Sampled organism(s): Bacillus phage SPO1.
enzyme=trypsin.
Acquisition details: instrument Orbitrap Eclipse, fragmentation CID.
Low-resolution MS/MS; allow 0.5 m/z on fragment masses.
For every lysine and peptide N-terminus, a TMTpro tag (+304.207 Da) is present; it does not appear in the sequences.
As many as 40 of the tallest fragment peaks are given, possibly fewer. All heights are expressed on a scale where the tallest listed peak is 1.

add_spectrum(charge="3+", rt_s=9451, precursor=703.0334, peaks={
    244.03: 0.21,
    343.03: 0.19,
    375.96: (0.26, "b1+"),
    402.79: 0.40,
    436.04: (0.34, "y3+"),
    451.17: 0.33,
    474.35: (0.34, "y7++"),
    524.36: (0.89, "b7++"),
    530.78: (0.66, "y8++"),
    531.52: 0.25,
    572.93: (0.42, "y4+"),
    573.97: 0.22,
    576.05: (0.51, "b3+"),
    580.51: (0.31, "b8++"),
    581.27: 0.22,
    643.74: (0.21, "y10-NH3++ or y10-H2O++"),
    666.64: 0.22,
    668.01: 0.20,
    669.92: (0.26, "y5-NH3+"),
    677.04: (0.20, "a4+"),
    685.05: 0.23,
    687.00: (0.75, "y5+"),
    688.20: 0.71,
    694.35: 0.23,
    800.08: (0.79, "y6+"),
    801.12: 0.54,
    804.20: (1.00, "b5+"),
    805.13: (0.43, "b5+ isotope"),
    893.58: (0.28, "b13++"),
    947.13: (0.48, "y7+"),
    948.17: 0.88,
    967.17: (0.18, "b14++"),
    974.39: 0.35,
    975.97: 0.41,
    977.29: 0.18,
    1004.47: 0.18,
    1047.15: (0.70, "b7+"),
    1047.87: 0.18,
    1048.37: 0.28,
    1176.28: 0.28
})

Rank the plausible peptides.
AAEEVQDLFINHNFR (99%)

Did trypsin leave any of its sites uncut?
None present.

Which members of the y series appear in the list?
y3, y4, y5, y6, y7 and y8.